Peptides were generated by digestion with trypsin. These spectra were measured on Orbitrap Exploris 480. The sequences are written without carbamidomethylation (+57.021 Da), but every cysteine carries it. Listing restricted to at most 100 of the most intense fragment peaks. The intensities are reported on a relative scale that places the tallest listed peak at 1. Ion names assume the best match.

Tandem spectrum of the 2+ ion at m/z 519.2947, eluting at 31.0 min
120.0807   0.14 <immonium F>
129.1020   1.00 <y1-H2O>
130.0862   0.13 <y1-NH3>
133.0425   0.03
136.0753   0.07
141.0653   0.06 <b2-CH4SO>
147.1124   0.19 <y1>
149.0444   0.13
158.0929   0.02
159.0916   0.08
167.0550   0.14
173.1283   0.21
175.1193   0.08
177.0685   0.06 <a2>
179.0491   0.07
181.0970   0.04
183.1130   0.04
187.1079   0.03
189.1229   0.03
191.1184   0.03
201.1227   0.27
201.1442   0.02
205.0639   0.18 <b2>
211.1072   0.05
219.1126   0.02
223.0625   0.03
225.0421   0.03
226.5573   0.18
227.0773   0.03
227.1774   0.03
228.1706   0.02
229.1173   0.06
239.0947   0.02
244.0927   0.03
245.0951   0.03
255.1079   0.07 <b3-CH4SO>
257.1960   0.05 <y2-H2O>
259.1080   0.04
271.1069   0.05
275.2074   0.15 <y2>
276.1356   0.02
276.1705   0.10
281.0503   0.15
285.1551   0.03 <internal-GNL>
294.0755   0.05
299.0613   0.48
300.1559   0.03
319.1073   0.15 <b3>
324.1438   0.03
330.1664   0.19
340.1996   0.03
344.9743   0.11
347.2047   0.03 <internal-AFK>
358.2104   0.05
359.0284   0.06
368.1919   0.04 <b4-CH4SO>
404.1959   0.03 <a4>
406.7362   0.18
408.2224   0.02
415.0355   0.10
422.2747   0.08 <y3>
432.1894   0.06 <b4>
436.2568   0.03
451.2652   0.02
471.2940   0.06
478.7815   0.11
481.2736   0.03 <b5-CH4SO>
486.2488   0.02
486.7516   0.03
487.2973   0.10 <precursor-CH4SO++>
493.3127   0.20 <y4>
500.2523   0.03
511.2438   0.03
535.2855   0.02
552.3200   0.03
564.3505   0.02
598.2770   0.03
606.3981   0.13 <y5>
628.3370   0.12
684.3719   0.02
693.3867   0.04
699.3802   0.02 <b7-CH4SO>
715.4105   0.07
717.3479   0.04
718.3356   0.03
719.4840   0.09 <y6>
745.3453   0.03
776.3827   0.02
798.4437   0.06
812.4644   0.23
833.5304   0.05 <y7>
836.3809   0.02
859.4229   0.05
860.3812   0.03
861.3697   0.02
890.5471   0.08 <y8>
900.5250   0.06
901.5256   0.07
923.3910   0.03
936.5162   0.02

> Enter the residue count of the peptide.
The peptide has 9 residues.

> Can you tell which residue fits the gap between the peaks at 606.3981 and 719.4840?
The spacing comes out at 113.0859. That corresponds to leucine or isoleucine (L/I), residue mass 113.0841.

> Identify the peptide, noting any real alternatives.
M[Oxidation]GNLIAFKK
Confidence in the match: very high

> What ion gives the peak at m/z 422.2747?
m/z 422.2747 is due to y3, that is, the last 3 residues (FKK), charge 1+.

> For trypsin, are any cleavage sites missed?
1 skipped, after K8.

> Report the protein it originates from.
Peptidase family protein (Ferpe_1344, H9UD28), residues 41 to 49.